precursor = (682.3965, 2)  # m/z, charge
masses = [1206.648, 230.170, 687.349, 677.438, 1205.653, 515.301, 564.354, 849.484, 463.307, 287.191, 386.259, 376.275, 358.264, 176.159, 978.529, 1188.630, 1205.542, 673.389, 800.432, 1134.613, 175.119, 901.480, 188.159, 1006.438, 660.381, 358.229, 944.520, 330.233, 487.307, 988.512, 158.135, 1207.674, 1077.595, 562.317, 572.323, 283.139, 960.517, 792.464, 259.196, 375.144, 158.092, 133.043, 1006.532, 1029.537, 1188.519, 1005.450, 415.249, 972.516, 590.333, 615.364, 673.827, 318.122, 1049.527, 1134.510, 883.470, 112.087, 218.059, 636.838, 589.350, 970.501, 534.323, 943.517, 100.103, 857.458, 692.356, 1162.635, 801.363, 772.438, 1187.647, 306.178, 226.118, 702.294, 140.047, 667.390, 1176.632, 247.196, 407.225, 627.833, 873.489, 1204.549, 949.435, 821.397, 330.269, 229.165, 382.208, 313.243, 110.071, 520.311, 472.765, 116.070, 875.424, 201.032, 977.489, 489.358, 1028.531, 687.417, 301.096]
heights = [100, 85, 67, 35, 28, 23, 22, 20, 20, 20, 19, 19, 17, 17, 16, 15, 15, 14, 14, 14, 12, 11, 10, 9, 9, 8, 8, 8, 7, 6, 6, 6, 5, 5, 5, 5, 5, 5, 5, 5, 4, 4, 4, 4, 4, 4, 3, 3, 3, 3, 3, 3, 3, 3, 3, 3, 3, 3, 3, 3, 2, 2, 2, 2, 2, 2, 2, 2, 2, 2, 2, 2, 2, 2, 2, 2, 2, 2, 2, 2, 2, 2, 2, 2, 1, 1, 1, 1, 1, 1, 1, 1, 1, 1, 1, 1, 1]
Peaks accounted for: 376.28 y1, 463.31 y2, 564.35 y3, 677.44 y4, 792.46 y5, 849.48 y6, 978.53 y7, 1077.60 y8, 287.19 b1, 386.26 b2, 515.30 b3, 572.32 b4, 687.35 b5, 800.43 b6, 901.48 b7, 988.51 b8, 960.52 y7-H2O, 883.47 b7-H2O, 970.50 b8-H2O, 259.20 a1, 358.26 a2, 487.31 a3, 772.44 a6, 873.49 a7, 673.39 prec-H2O++, 230.17 cleaved tag
Peptide call: (tmt)-GVEGDITSK(tmt), probability 99%
Calculated mass: 1362.7760 Da | Error: +1.8 ppm | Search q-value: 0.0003 | Species: Nematostella vectensis | Order taken from the database: none

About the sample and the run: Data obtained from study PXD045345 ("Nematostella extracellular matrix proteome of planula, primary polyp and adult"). Organism: Nematostella vectensis. The protein sample was treated with trypsin for digestion. Measurements were performed with Q Exactive as the instrument.